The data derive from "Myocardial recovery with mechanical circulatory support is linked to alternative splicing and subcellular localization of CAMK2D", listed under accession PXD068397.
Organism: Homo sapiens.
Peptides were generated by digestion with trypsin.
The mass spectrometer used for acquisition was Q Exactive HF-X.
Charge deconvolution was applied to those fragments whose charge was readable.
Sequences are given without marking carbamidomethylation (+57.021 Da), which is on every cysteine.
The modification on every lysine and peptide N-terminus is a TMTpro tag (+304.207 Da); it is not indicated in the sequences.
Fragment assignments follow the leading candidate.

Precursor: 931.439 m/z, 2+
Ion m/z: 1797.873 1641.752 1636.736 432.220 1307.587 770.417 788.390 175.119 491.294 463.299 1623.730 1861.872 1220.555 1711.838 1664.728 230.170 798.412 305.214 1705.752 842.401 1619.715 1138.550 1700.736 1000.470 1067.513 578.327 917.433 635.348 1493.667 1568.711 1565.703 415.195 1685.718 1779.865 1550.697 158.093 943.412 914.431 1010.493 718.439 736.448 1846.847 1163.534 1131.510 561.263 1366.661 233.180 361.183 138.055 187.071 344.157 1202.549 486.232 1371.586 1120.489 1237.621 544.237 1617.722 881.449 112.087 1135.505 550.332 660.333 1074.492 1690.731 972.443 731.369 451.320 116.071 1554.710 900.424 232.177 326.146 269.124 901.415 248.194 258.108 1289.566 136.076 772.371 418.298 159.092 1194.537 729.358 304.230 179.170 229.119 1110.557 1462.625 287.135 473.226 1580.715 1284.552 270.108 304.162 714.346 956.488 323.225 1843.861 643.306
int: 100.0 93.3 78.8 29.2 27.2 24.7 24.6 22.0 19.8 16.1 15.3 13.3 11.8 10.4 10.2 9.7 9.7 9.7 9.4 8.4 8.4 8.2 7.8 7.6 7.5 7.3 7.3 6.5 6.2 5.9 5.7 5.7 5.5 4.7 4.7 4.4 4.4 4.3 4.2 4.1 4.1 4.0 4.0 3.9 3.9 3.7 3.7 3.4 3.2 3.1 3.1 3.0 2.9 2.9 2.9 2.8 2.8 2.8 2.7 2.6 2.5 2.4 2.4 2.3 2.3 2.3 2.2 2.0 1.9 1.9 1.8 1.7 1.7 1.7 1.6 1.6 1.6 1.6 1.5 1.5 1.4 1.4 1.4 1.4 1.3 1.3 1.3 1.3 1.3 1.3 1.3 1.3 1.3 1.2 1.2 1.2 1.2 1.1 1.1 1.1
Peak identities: 175.12 -> y(1); 304.16 -> y(2); 361.18 -> y(3); 432.22 -> y(4); 561.26 -> y(5); 660.33 -> y(6); 731.37 -> y(7); 788.39 -> y(8); 917.43 -> y(9); 1284.55 -> y(12); 1371.59 -> y(13); 491.29 -> b(1); 578.33 -> b(2); 635.35 -> b(3); 798.41 -> b(4); 1074.49 -> b(6); 1131.51 -> b(7); 1202.55 -> b(8); 158.09 -> y(1)-NH3; 287.14 -> y(2)-NH3; 344.16 -> y(3)-NH3; 415.20 -> y(4)-NH3; 544.24 -> y(5)-NH3; 643.31 -> y(6)-NH3; 714.35 -> y(7)-NH3; 1000.47 -> y(10)-CH4SO; 1163.53 -> y(11)-CH4SO; 1220.56 -> y(12)-CH4SO; 1307.59 -> y(13)-CH4SO; 881.45 -> b(5)-CH4SO; 1010.49 -> b(6)-CH4SO; 1067.51 -> b(7)-CH4SO; 1138.55 -> b(8)-CH4SO; 1237.62 -> b(9)-CH4SO; 1366.66 -> b(10)-CH4SO; 463.30 -> a(1); 550.33 -> a(2); 770.42 -> a(4); 1861.87 -> p; 258.11 -> int. EGA; 112.09 -> Imm-R-NH3; 136.08 -> Imm-Y; 159.09 -> Imm-W; 305.21 -> tag ion
Candidate peptides:
1. WSGYM[+15.9949]EGAVEAGER | firm, 99%
Mods: oxidation on M5 | Elemental formula: C74[13C]7H121N19[15N]2O27S | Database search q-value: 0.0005 | Precursor neutral mass: 1860.863 Da | Order not fixed by the main ion series: none